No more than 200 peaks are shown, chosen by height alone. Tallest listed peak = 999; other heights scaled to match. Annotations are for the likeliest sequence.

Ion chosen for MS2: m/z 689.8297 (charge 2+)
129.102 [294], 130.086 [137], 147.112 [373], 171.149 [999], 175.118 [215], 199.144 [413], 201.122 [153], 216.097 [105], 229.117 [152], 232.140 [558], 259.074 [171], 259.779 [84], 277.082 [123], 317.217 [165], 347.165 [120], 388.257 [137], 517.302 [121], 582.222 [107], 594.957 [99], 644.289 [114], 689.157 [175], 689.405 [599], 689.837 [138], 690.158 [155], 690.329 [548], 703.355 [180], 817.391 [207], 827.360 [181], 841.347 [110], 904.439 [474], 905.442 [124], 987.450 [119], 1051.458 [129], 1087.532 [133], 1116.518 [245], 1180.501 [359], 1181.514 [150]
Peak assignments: [(147.11, "y1"), (317.22, "y3"), (388.26, "y4"), (517.30, "y5"), (703.36, "y7"), (817.39, "y8"), (904.44, "y9"), (1051.46, "y10"), (1180.50, "y11"), (199.14, "b2"), (129.10, "y1-H2O"), (130.09, "y1-NH3"), (1116.52, "y11-CH4SO"), (171.15, "a2"), (201.12, "VE-CO internal"), (229.12, "VE internal"), (259.07, "EM(+15.99)-H2O internal"), (277.08, "EM(+15.99) internal"), (905.44, "y9 M+1"), (1181.51, "y11 M+1")]
Rank 1: VVEM(+15.99)SNGEEAGIK
Confidence: 99%
Error: +0.2 ppm
Explained intensity: 59%
Cleavages seen: 9 of 12
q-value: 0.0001
Order taken from the database: G7-E8, G11-I12

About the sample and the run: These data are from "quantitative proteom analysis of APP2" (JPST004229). Sample species: Arabidopsis thaliana. Enzyme: trypsin. Measured on Orbitrap Exploris 480 (HCD).